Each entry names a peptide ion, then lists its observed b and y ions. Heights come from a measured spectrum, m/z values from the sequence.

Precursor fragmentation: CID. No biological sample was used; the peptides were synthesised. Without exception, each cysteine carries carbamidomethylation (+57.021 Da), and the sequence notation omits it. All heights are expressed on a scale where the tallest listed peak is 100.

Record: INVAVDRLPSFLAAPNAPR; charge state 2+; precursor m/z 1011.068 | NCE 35
m/z=554.305 h=8 ann=y5
m/z=625.342 h=4 ann=y6
m/z=696.379 h=12 ann=y7
m/z=705.404 h=100 ann=y13^2+
m/z=734.420 h=2 ann=b14^2+
m/z=762.918 h=2 ann=y14^2+
m/z=768.436 h=11 ann=b7
m/z=809.463 h=5 ann=y8
m/z=812.452 h=2 ann=y15^2+
m/z=847.970 h=3 ann=y16^2+
m/z=881.520 h=5 ann=b8
m/z=897.505 h=4 ann=y17^2+
m/z=954.526 h=2 ann=y18^2+
m/z=956.531 h=4 ann=y9
m/z=978.573 h=3 ann=b9
m/z=1043.563 h=3 ann=y10
m/z=1065.605 h=1 ann=b10
m/z=1140.616 h=50 ann=y11
m/z=1212.674 h=3 ann=b11
m/z=1253.700 h=20 ann=y12
m/z=1325.758 h=4 ann=b12
m/z=1396.795 h=7 ann=b13
m/z=1467.832 h=19 ann=b14
m/z=1678.927 h=3 ann=b16
m/z=1749.965 h=4 ann=b17

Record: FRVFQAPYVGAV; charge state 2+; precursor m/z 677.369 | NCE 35
m/z=246.145 h=2 ann=y3
m/z=304.177 h=2 ann=b2
m/z=345.213 h=3 ann=y4
m/z=403.245 h=3 ann=b3
m/z=505.266 h=2 ann=b8^2+
m/z=550.314 h=3 ann=b4
m/z=554.801 h=8 ann=b9^2+
m/z=583.311 h=18 ann=b10^2+
m/z=605.329 h=27 ann=y6
m/z=618.830 h=100 ann=b11^2+
m/z=749.409 h=24 ann=b6
m/z=804.425 h=2 ann=y8
m/z=1009.525 h=10 ann=b8
m/z=1050.562 h=2 ann=y10
m/z=1108.594 h=20 ann=b9
m/z=1165.615 h=4 ann=b10
m/z=1236.652 h=1 ann=b11

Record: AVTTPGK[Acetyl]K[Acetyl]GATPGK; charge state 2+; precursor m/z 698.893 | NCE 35
m/z=204.134 h=1 ann=y2
m/z=272.160 h=3 ann=b3
m/z=301.187 h=54 ann=y3
m/z=373.208 h=6 ann=b4
m/z=402.235 h=20 ann=y4
m/z=434.250 h=1 ann=b8^2+
m/z=435.756 h=2 ann=y8^2+
m/z=473.272 h=2 ann=y5
m/z=512.793 h=88 ann=y10^2+
m/z=530.293 h=19 ann=y6
m/z=563.317 h=63 ann=y11^2+
m/z=597.330 h=1 ann=b12^2+
m/z=613.841 h=46 ann=y12^2+
m/z=625.841 h=2 ann=b13^2+
m/z=663.375 h=3 ann=y13^2+
m/z=867.493 h=11 ann=b8
m/z=870.504 h=2 ann=y8
m/z=924.515 h=2 ann=b9
m/z=927.526 h=6 ann=y9
m/z=995.552 h=18 ann=b10
m/z=1024.579 h=100 ann=y10
m/z=1096.600 h=67 ann=b11
m/z=1125.626 h=12 ann=y11
m/z=1226.674 h=5 ann=y12
m/z=1250.674 h=3 ann=b13

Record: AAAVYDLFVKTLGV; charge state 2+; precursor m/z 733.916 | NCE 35
m/z=288.192 h=3 ann=y3
m/z=313.187 h=5 ann=b4
m/z=389.239 h=7 ann=y4
m/z=476.250 h=4 ann=b5
m/z=517.334 h=40 ann=y5
m/z=539.800 h=4 ann=b10^2+
m/z=577.826 h=2 ann=y10^2+
m/z=590.324 h=50 ann=b11^2+
m/z=616.403 h=28 ann=y6
m/z=627.361 h=3 ann=y11^2+
m/z=646.866 h=100 ann=b12^2+
m/z=662.879 h=5 ann=y12^2+
m/z=675.377 h=19 ann=b13^2+
m/z=698.398 h=3 ann=y13^2+
m/z=704.361 h=14 ann=b7
m/z=763.471 h=21 ann=y7
m/z=851.430 h=18 ann=b8
m/z=876.555 h=8 ann=y8
m/z=950.498 h=39 ann=b9
m/z=991.582 h=11 ann=y9
m/z=1078.593 h=9 ann=b10
m/z=1154.646 h=14 ann=y10
m/z=1179.641 h=29 ann=b11
m/z=1253.714 h=2 ann=y11
m/z=1292.725 h=12 ann=b12
m/z=1349.746 h=3 ann=b13

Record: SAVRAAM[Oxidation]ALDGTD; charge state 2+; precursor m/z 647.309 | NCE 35
m/z=235.092 h=4 ann=y2
m/z=292.114 h=6 ann=y3
m/z=387.700 h=3 ann=b8^2+
m/z=407.141 h=13 ann=y4
m/z=444.242 h=4 ann=b9^2+
m/z=485.283 h=13 ann=b5
m/z=501.755 h=13 ann=b10^2+
m/z=518.740 h=1 ann=y10^2+
m/z=520.225 h=13 ann=y5
m/z=530.266 h=9 ann=b11^2+
m/z=556.320 h=6 ann=b6
m/z=568.274 h=10 ann=y11^2+
m/z=580.790 h=100 ann=b12^2+
m/z=591.262 h=21 ann=y6
m/z=603.793 h=14 ann=y12^2+
m/z=703.356 h=35 ann=b7
m/z=738.297 h=6 ann=y7
m/z=774.393 h=18 ann=b8
m/z=809.335 h=12 ann=y8
m/z=887.477 h=66 ann=b9
m/z=1002.504 h=35 ann=b10
m/z=1059.525 h=13 ann=b11
m/z=1135.541 h=1 ann=y11

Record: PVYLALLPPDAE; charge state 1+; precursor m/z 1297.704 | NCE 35
m/z=431.177 h=4 ann=y4
m/z=473.276 h=3 ann=b4
m/z=528.230 h=100 ann=y5
m/z=544.313 h=9 ann=b5
m/z=641.314 h=5 ann=y6
m/z=657.397 h=49 ann=b6
m/z=754.398 h=2 ann=y7
m/z=770.481 h=88 ann=b7
m/z=867.534 h=10 ann=b8
m/z=1079.614 h=2 ann=b10
m/z=1101.583 h=1 ann=y10
m/z=1150.651 h=20 ann=b11

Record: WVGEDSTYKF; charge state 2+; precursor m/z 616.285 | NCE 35
m/z=286.155 h=20 ann=b2
m/z=294.181 h=6 ann=y2
m/z=343.176 h=2 ann=b3
m/z=457.245 h=3 ann=y3
m/z=472.219 h=3 ann=b4
m/z=523.245 h=2 ann=y9^2+
m/z=533.746 h=11 ann=b9^2+
m/z=558.292 h=3 ann=y4
m/z=587.246 h=5 ann=b5
m/z=645.324 h=7 ann=y5
m/z=674.278 h=1 ann=b6
m/z=760.351 h=7 ann=y6
m/z=889.394 h=2 ann=y7
m/z=938.389 h=10 ann=b8
m/z=946.415 h=100 ann=y8
m/z=1045.484 h=5 ann=y9
m/z=1066.484 h=7 ann=b9

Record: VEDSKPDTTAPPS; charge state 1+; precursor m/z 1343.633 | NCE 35
m/z=431.177 h=2 ann=b4
m/z=559.272 h=3 ann=b5
m/z=656.325 h=2 ann=b6
m/z=771.352 h=7 ann=b7
m/z=785.368 h=13 ann=y8
m/z=872.400 h=7 ann=b8
m/z=973.447 h=11 ann=b9
m/z=1000.495 h=27 ann=y10
m/z=1044.484 h=100 ann=b10
m/z=1115.521 h=4 ann=y11
m/z=1238.590 h=1 ann=b12

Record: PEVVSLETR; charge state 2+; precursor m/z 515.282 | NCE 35
m/z=175.119 h=2 ann=y1
m/z=227.103 h=49 ann=b2
m/z=259.650 h=1 ann=y4^2+
m/z=276.167 h=27 ann=y2
m/z=326.171 h=46 ann=b3
m/z=405.209 h=13 ann=y3
m/z=425.239 h=23 ann=b4
m/z=466.756 h=1 ann=y8^2+
m/z=605.325 h=75 ann=y5
m/z=625.356 h=2 ann=b6
m/z=704.394 h=76 ann=y6
m/z=754.398 h=12 ann=b7
m/z=803.462 h=100 ann=y7
m/z=932.505 h=12 ann=y8

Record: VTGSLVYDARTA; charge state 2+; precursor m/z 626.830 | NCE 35
m/z=191.103 h=3 ann=y2
m/z=201.123 h=3 ann=b2
m/z=258.145 h=1 ann=b3
m/z=345.177 h=3 ann=b4
m/z=347.204 h=10 ann=y3
m/z=398.203 h=1 ann=y7^2+
m/z=418.241 h=18 ann=y4
m/z=454.745 h=3 ann=y8^2+
m/z=458.261 h=29 ann=b5
m/z=498.261 h=10 ann=y9^2+
m/z=526.772 h=7 ann=y10^2+
m/z=531.783 h=26 ann=b10^2+
m/z=533.268 h=31 ann=y5
m/z=557.329 h=28 ann=b6
m/z=577.296 h=12 ann=y11^2+
m/z=582.306 h=32 ann=b11^2+
m/z=696.331 h=100 ann=y6
m/z=720.393 h=9 ann=b7
m/z=795.400 h=64 ann=y7
m/z=835.420 h=9 ann=b8
m/z=906.457 h=4 ann=b9
m/z=908.484 h=15 ann=y8
m/z=995.516 h=4 ann=y9
m/z=1052.537 h=26 ann=y10
m/z=1062.558 h=19 ann=b10
m/z=1153.585 h=1 ann=y11
m/z=1163.605 h=1 ann=b11